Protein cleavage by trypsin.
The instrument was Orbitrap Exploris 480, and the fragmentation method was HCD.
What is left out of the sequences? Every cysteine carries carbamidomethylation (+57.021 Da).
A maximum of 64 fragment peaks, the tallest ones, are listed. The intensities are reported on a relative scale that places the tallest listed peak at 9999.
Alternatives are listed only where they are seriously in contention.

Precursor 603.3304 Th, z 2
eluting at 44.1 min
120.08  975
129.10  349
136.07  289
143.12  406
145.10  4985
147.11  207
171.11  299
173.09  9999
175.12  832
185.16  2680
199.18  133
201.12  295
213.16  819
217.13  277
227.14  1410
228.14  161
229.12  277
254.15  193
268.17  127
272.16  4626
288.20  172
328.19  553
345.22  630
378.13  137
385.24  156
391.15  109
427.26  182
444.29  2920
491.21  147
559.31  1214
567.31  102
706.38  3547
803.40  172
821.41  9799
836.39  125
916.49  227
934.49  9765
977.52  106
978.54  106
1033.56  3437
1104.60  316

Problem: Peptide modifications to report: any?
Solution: No, there is none to report.

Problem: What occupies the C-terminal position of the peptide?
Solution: R = arginine.

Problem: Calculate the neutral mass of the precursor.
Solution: The calculation (m/z − 1.00728) × 2 returns 1204.646 Da.

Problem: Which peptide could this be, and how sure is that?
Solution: {"TAVIDFDVGLR": "very high, 99%"}

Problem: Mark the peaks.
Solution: 175.12 y1, 288.20 y2, 345.22 y3, 444.29 y4, 559.31 y5, 706.38 y6, 821.41 y7, 934.49 y8, 1033.56 y9, 1104.60 y10, 173.09 b2, 272.16 b3, 385.24 b4, 427.26 y4-NH3, 803.40 y7-H2O, 916.49 y8-H2O, 254.15 b3-H2O, 145.10 a2, 143.12 internal-AV-CO, 171.11 internal-AV, 185.16 internal-VI-CO, 201.12 internal-ID-CO, 213.16 internal-VI, 229.12 internal-ID, 378.13 internal-DFD, 491.21 internal-IDFD, 120.08 immonium F

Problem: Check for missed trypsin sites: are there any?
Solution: No, none.

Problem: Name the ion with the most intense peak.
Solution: The peak at m/z 173.09 is b2: the first 2 residues (TA), charge 1+.

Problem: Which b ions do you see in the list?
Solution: b2, b3 and b4.

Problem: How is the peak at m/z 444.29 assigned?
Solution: That's y4 at m/z 444.29, in other words the last 4 residues (VGLR), charge 1+.